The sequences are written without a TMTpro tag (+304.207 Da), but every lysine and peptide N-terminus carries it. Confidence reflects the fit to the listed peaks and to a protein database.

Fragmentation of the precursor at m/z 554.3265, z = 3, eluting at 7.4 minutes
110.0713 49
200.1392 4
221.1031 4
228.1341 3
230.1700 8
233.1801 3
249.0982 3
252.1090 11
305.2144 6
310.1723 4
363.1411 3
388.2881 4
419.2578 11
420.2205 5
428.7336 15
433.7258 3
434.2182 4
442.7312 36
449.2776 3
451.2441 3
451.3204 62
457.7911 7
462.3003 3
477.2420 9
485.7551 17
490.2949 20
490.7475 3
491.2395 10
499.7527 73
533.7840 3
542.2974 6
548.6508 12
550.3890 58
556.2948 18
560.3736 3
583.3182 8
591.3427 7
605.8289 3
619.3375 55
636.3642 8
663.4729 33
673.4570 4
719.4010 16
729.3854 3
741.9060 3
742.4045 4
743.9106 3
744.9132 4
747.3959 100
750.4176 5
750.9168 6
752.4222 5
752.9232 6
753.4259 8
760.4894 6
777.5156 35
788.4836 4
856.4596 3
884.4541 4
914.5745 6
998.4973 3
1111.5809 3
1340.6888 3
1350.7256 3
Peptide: NAEQHNLVK
ID confidence: near certain
Modified residues: only the fixed ones
Monoisotopic mass: 1659.9553 Da
Mass error: +1.4 ppm
Intensity explained: 81%
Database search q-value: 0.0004
Source protein: Small ribosomal subunit protein uS10 (RPS20, P38701)
Order taken from the database: none
Ion assignments: 110.0713 imm. H, 200.1392 internal-NL-CO, 228.1341 internal-NL, 252.1090 internal-HN, 305.2144 cleaved tag, 419.2578 b1, 433.7258 b5-H2O++, 434.2182 b5-NH3++, 442.7312 b5++, 449.2776 y5-NH3++, 451.3204 y1, 457.7911 y5++, 462.3003 a2, 490.2949 b2, 490.7475 b6-H2O++, 491.2395 b6-NH3++, 499.7527 b6++, 548.6508 prec-NH3+++, 550.3890 y2, 556.2948 b7++, 591.3427 a3, 605.8289 b8++, 619.3375 b3, 663.4729 y3, 719.4010 a4, 729.3854 b4-H2O, 747.3959 b4, 760.4894 y4-NH3, 777.5156 y4, 856.4596 a5, 884.4541 b5, 914.5745 y5, 998.4973 b6, 1111.5809 b7

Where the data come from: Sample: Saccharomyces cerevisiae. Conditions of this sample: strain: W303; material: cells; genotype: wild type; medium: YEPD (yeast extract, peptone, glucose); method: TMT isobaric labelling. Peptides were produced with trypsin as the protease. The technique used to fragment the peptides was HCD.